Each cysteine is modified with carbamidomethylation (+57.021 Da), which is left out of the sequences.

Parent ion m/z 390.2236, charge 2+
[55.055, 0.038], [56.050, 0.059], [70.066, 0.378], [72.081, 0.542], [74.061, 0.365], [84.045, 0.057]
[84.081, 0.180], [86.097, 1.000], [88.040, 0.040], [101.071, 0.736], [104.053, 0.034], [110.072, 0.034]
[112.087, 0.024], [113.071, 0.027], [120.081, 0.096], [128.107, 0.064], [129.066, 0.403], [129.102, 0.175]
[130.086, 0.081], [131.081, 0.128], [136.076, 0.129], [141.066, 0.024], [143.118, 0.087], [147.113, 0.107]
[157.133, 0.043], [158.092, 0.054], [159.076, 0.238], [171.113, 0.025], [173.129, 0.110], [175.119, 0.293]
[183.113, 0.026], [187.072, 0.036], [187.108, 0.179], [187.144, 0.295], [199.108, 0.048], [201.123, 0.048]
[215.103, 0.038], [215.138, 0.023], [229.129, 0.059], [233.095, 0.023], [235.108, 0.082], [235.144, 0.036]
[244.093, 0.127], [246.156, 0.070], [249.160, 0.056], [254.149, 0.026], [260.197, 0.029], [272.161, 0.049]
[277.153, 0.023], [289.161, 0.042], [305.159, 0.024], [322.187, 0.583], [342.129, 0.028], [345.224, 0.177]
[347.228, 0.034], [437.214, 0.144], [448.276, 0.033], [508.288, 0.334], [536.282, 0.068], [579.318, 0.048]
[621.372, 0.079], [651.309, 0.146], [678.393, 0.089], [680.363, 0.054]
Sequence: TGLYVAR
Estimated probability: 99%
Mass error: -1.4 ppm | Intensity explained: 44% | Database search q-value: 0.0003 | Protein match: Putative xylanase (PBR_0286, D8DV07) | Position in protein: 350-356 | Precursor neutral mass: 778.433 Da
Peak annotations: 86.10 (Imm-L/I), 72.08 (Imm-V), 74.06 (a1), 508.29 (y4), 175.12 (y1), 159.08 (b2), 345.22 (y3), 136.08 (Imm-Y), 131.08 (a2), 678.39 (y6), 143.12 (internal GL-CO), 621.37 (y5), 246.16 (y2), 229.13 (y2-NH3), 249.16 (internal LY-CO), 158.09 (y1-NH3), 272.16 (b3), 254.15 (b3-H2O), 171.11 (internal GL), 141.07 (b2-H2O), 112.09 (Imm-R-NH3), 277.15 (internal LY)

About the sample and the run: Origin (species): Segatella baroniae B14. Sample details: strain: B14; material: cells; medium: M2-B. Digested with trypsin. Spectra from Q Exactive HF, fragmentation method HCD.